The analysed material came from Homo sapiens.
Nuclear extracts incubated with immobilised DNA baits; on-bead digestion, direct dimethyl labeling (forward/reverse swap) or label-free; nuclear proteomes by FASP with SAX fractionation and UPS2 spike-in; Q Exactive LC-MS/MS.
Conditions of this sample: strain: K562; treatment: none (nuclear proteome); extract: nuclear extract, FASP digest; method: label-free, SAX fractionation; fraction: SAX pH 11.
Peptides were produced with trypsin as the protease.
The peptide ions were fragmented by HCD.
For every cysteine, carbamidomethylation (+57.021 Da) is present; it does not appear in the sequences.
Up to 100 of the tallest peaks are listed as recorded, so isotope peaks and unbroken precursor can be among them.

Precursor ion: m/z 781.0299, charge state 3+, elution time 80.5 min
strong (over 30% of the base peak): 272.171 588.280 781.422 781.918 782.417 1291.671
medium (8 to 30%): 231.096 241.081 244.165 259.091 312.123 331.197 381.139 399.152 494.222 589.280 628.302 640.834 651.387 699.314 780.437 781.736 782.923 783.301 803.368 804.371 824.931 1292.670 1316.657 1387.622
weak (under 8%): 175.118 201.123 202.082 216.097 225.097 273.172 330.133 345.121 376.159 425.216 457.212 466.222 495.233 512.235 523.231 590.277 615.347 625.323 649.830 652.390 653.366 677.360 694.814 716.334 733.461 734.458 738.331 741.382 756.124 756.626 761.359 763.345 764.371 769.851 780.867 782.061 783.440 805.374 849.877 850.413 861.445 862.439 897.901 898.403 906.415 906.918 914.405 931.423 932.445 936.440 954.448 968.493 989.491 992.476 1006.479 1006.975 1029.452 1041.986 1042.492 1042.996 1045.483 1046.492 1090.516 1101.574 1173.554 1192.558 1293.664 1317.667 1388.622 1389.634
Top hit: EEASLLSHSPGTSNQSQPCSPK
Probability correct: 99%
Modified residues: only the fixed ones; Monoisotopic mass: 2340.0652 Da; Precursor mass error: +1.1 ppm; Intensity explained: 37%; Bond coverage: 12 of 21; Measured neutral mass: 2340.068 Da
Peak assignments:
| m/z | ion |
|---|---|
| 201.123 | int. SL |
| 202.082 | int. SN |
| 216.097 | int. QS |
| 225.097 | int. SH |
| 231.096 | a2 |
| 241.081 | b2-H2O |
| 244.165 | y2 |
| 259.091 | b2 |
| 312.123 | b3-H2O |
| 330.133 | b3 |
| 331.197 | y3 |
| 345.121 | int. PCS |
| 399.152 | b4-H2O |
| 425.216 | b8-H2O²⁺ |
| 457.212 | y8-H2O²⁺ |
| 466.222 | y8²⁺ |
| 512.235 | b5-H2O |
| 523.231 | y9²⁺ |
| 588.280 | y5 |
| 589.280 | y5 isotope |
| 625.323 | b6-H2O |
| 699.314 | y6-NH3 |
| 716.334 | y6 |
| 769.851 | b15²⁺ |
| 803.368 | y7 |
| 804.371 | y7 isotope |
| 805.374 | y7 2nd isotope |
| 849.877 | y16²⁺ |
| 897.901 | y17-NH3²⁺ |
| 898.403 | y17-NH3²⁺ isotope |
| 906.415 | y17²⁺ |
| 906.918 | y17²⁺ isotope |
| 914.405 | y8-NH3 |
| 931.423 | y8 |
| 936.440 | b9-H2O |
| 954.448 | b9 |
| 1006.479 | y19²⁺ |
| 1006.975 | y19²⁺ isotope |
| 1041.986 | y20²⁺ |
| 1045.483 | y9 |
| 1046.492 | y9 isotope |
| 1090.516 | b11-H2O |
| 1387.622 | y13 |
| 1388.622 | y13 isotope |
| 1389.634 | y13 2nd isotope |